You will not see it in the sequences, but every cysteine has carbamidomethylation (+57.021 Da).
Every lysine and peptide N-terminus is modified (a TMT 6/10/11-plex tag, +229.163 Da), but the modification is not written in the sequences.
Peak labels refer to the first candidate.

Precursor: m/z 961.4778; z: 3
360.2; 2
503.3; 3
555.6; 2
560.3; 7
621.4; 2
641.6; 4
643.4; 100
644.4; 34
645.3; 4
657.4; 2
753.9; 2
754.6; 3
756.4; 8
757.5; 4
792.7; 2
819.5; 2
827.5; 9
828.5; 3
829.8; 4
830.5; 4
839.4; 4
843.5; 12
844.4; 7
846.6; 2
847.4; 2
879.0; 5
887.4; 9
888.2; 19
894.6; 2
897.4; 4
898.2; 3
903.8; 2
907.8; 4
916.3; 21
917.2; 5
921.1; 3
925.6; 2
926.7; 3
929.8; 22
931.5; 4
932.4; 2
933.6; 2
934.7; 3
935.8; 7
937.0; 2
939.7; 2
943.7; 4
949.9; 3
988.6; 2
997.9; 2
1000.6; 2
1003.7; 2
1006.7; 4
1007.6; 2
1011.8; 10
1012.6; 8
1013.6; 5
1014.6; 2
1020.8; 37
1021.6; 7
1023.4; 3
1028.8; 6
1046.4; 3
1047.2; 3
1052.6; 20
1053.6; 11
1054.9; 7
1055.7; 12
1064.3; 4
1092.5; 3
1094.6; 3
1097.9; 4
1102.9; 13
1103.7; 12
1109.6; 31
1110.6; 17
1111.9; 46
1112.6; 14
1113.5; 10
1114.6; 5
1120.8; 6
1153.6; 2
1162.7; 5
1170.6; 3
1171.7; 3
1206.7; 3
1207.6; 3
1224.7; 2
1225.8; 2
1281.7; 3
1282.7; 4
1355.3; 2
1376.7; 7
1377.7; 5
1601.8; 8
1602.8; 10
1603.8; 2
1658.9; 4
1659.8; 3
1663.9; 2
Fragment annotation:
360.2 → y3
643.4 → y6
756.4 → y7
843.5 → y8
1224.7 → y12
1281.7 → y13
753.9 → y15++
887.4 → y18++
916.3 → y19++
503.3 → b3
560.3 → b4
657.4 → b5
827.5 → b7
1052.6 → b9
1109.6 → b10
1376.7 → b13
1601.8 → b15
1658.9 → b16
1020.8 → b20++
1092.5 → b10-NH3
1011.8 → b20-H2O++
1111.9 → b22-H2O++
644.4 → y6 M+1
757.5 → y7 M+1
828.5 → b7 M+1
844.4 → y8 M+1
1053.6 → b9 M+1
1225.8 → y12 M+1
1377.7 → b13 M+1
1602.8 → b15 M+1
Best candidate: GDTGPP(ox)GPQGPP(ox)GPQGPNGLSIPGEQGR (more likely than not, 70%) or anything else (less likely, 30%)
Measured neutral mass: 2881.412 Da

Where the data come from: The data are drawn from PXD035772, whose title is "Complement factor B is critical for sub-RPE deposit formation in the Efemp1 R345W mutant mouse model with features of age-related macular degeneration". Organism: Mus musculus. Peptides were generated by digestion with trypsin. Acquisition: CID on Orbitrap Fusion Lumos. Fragments were measured at unit resolution, so match them within 0.5 m/z.